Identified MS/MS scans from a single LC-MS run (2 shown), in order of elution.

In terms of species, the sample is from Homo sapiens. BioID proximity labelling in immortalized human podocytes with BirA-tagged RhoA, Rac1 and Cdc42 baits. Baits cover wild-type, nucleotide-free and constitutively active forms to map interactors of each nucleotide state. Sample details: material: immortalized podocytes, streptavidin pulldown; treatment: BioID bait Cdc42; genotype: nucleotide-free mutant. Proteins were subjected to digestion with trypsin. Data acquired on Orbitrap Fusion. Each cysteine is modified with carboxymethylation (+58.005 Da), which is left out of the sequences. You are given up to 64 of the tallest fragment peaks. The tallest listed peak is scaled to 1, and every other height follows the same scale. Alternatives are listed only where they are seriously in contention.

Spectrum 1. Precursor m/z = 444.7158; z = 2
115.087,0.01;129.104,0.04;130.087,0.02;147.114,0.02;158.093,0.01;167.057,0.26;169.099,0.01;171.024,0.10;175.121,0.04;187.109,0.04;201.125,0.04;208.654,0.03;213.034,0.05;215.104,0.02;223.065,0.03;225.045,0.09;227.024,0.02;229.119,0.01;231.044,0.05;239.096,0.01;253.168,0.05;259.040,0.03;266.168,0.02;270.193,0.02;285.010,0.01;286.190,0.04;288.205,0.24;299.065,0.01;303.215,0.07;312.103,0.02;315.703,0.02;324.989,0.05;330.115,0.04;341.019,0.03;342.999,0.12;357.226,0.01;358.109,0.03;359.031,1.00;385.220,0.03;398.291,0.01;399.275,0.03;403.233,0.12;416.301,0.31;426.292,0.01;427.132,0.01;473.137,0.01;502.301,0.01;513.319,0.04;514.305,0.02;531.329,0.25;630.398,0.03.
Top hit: CD[Dehydrated]VDIRK
Conf.: very likely
Not ruled out: none in contention
Modifications: dehydration on D2; Elemental formula: C36H61N11O13S; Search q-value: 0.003
Assignments: y1-H2O 129.104 | y1-NH3 130.087 | y1 147.114 | a2 231.044 | b2 259.040 | y4²⁺ 266.168 | y2-NH3 286.190 | y2 303.215 | y5²⁺ 315.703 | a3 330.115 | b3 358.109 | internal DIR 385.220 | y3-H2O 398.291 | y3-NH3 399.275 | y3 416.301 | b4 473.137 | y4-H2O 513.319 | y4-NH3 514.305 | y4 531.329 | y5 630.398

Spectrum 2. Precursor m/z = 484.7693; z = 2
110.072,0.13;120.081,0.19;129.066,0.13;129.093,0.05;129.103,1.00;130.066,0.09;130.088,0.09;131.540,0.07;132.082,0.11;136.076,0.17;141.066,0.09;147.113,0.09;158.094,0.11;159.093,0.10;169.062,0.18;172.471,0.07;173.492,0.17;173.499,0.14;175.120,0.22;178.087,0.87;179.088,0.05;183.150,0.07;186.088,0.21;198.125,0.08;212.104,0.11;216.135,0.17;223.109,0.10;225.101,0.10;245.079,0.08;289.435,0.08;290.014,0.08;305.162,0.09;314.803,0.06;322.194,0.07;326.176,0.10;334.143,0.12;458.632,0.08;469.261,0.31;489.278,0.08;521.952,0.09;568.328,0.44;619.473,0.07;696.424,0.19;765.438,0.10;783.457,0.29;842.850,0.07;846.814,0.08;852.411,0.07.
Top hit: GQSKVFFR
Conf.: near certain
Not ruled out: none in contention
Modifications: none; Elemental formula: C45H69N13O11; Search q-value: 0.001; Organism: Homo sapiens
Assignments: imm F 120.081 | a2 158.094 | b2-NH3 169.062 | y1 175.120 | b2 186.088 | y2-NH3 305.162 | y2 322.194 | y3 469.261 | y4 568.328 | y5 696.424 | y6-H2O 765.438 | y6 783.457